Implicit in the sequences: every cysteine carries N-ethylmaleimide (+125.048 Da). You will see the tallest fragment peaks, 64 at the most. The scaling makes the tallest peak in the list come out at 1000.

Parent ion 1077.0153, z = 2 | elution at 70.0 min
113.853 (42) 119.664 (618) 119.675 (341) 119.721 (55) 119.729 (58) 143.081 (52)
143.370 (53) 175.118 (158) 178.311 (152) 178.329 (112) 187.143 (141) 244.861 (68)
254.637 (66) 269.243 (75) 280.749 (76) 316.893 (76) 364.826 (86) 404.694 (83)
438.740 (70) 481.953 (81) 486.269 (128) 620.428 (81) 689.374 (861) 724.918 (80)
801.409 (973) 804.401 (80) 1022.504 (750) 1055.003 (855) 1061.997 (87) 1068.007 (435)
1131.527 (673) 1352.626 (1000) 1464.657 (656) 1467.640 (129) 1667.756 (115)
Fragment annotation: 175.118 -> y1, 689.374 -> y7, 804.401 -> y8, 1022.504 -> y10, 1352.626 -> y13, 1467.640 -> y14, 1667.756 -> y16, 486.269 -> b4, 801.409 -> b7, 1131.527 -> b10, 1464.657 -> b13, 187.143 -> a2, 1068.007 -> precursor-H2O²⁺, 143.081 -> internal AA
Proposed peptides:
  TLRDSIDTNDAFDAMGLAAR	strong, 90%
Chemical formula: C89H145N27O33S
Theoretical neutral mass: 2152.0219 Da
Error: -2.7 ppm
Bond coverage: 7 of 19
Residues the ladder does not order: T1-D4, S5-I6, T8-D10, A11-F12, A14-A19

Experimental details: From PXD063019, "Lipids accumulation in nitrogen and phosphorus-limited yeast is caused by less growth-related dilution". The study covers Yarrowia lipolytica and Rhodotorula toruloides. Sample details: strain: IFO0880; material: cells; method: label-free data-dependent acquisition, Orbitrap Fusion Lumos. The sample was digested using trypsin. The method of fragmentation was HCD.